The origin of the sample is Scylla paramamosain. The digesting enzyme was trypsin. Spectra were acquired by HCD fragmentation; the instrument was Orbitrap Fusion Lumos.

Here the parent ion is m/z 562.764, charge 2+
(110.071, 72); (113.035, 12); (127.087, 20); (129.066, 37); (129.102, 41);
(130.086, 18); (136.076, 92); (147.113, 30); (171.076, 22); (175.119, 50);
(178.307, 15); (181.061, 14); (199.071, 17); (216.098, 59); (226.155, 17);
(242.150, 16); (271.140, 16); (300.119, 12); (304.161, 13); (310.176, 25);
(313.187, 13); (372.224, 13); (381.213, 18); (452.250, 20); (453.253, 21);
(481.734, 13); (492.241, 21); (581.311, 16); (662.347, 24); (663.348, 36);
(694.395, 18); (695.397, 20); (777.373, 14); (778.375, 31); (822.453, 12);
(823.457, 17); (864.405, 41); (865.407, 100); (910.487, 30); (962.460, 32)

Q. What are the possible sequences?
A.
- YPSDAVSTER: 0.99

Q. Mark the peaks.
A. {"imm(Y)": 136.076, "y1+": 175.119, "y8+": 864.405, "y6+": 662.347, "y4+": 492.241, "y7+": 777.373, "y2+": 304.161, "internal-PSD": 300.119}